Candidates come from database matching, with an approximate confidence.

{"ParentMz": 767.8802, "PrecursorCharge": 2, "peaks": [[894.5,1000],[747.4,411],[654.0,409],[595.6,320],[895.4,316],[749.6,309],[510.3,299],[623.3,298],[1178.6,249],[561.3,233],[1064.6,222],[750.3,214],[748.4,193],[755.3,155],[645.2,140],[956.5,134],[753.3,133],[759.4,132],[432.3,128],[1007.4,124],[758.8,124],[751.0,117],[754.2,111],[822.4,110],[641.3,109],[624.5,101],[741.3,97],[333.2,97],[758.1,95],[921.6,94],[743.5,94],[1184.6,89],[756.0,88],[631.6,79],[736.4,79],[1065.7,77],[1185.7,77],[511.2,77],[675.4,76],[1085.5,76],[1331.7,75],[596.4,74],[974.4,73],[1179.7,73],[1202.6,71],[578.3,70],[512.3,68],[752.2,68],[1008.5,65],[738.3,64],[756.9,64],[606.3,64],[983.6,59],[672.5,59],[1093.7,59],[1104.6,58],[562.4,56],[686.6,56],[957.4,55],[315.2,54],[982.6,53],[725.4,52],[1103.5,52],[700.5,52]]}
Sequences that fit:
1) EVQNGIFWEVEGK - 99%
Modifications: none
Theoretical neutral mass: 1533.7464 Da
Error: -0.3 ppm
Source protein: TCTP domain-containing protein (KP509_36G052900, A0A8T2QBY6)
Residues: 22-34
Taxon: Ceratopteris richardii
Residues the ladder does not order: E1-V2, G5-I6, G12-K13
Identified fragments: [(315.2, "y3-H2O+"), (333.2, "y3+"), (432.3, "y4+"), (510.3, "b5-H2O+"), (561.3, "y5+"), (562.4, "y5+ M+1"), (623.3, "b6-H2O+"), (624.5, "b6-H2O+ M+1"), (641.3, "b6+"), (654.0, "y11++"), (747.4, "y6+"), (748.4, "y6+ M+1"), (758.8, "precursor-H2O++"), (894.5, "y7+"), (895.4, "y7+ M+1"), (956.5, "b8-H2O+"), (974.4, "b8+"), (1064.6, "y9+"), (1065.7, "y9+ M+1"), (1085.5, "b9-H2O+"), (1103.5, "b9+"), (1178.6, "y10+"), (1179.7, "y10+ M+1"), (1184.6, "b10-H2O+"), (1202.6, "b10+"), (1331.7, "b11+")]

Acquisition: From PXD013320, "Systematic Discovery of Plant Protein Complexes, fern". Taxon: Ceratopteris richardii. Sample conditions: run type: fraction series; material: frond extract; extract: native extract, size exclusion chromatography. The proteins underwent trypsin digestion. The peptides were measured on Orbitrap Fusion. Fragments were measured at unit resolution, so match them within 0.5 m/z.